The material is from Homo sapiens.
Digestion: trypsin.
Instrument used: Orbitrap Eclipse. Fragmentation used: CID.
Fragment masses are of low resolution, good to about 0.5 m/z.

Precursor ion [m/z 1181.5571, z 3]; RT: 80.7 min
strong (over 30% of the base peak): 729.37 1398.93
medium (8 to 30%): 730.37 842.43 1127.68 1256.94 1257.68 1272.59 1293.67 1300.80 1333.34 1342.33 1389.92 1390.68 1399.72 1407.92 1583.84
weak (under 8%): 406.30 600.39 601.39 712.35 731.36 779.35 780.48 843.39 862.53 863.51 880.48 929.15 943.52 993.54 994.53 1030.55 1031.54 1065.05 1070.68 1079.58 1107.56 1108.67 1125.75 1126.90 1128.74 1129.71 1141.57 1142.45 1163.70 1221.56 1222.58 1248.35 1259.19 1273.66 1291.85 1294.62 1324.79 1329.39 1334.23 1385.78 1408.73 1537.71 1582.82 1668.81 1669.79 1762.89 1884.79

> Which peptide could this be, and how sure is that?
[TMTpro]-TPDDFLNSVDEMDTGDTINQSTLPSQQNR - high

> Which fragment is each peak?
ion	m/z
b1	406.30
b3-H2O	600.39
y6-NH3	712.35
y6	729.37
y6 isotope	730.37
y7	842.43
y7 isotope	843.39
b5-H2O	862.53
y8	943.52
b6	993.54
y9	1030.55
y9 isotope	1031.54
b7	1107.56
b7 isotope	1108.67
y20^2+	1125.75
y10-NH3	1141.57
y10-NH3 isotope	1142.45
b20^2+	1256.94
y11	1272.59
y11 isotope	1273.66
b9	1293.67
b9 isotope	1294.62
b21^2+	1300.80
b22-H2O^2+	1342.33
y12	1385.78
b23-H2O^2+	1398.93
b23^2+	1407.92
b10	1408.73
b11	1537.71
y14-H2O	1583.84
b12	1668.81
b12 isotope	1669.79
b14	1884.79

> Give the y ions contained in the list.
y6, y7, y8, y9, y11, y12 and y20.

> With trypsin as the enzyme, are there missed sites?
None.

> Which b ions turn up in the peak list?
b1, b6, b7, b9, b10, b11, b12, b14, b20, b21 and b23.